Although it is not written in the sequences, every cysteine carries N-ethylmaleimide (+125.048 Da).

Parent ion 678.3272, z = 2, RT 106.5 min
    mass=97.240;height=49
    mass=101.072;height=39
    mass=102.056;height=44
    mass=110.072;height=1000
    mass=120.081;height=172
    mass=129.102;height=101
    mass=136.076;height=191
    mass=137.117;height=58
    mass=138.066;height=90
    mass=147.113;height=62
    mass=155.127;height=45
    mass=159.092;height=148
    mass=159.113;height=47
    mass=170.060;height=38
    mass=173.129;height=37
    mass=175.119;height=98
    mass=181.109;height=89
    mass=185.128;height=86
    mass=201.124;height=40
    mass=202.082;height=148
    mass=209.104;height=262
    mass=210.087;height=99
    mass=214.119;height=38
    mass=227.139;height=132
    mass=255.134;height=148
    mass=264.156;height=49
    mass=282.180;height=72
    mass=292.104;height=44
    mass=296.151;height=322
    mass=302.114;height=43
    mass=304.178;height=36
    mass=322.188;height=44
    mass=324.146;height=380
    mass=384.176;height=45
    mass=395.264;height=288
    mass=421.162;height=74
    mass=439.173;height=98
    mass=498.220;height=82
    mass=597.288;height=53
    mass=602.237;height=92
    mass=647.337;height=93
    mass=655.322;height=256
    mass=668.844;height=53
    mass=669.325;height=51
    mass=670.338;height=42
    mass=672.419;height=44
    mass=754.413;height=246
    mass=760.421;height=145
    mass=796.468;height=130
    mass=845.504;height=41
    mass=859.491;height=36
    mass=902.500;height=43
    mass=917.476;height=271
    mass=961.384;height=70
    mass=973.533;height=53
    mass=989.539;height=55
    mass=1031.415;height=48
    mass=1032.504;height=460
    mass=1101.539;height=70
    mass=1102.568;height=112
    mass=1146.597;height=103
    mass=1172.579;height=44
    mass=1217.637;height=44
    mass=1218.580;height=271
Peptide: HWDYPFDLPR[+10.0083] (very strong, 99%)
PTMs: a heavy SILAC label on R10; Chemical formula: C59[13C]6H84N12[15N]4O16; Matched intensity: 56%; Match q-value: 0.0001; Organism: Drosophila melanogaster; Order not shown by the fragments: P5-D7
Fragment annotation: immonium H at 110.072; y8 at 1032.504; b2 at 324.146; a2 at 296.151; y3 at 395.264; y9 at 1218.580; y7 at 917.476; y6 at 754.413; immonium Y at 136.076; immonium F at 120.081; immonium W at 159.092; b3 at 439.173; b4 at 602.237; y1 at 185.128; b3-H2O at 421.162; y2 at 282.180; b7 at 961.384; p-H2O^2 at 669.325; internal WD at 302.114

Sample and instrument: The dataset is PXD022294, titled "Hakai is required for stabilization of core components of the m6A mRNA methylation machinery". Taxon: Drosophila melanogaster. Sample details: strain: S2R+; material: cells; silac mix: Hakai knockdown (heavy) vs lacZ control knockdown (light), forward. The enzyme used for digestion was trypsin. Setup: Q Exactive Plus, HCD.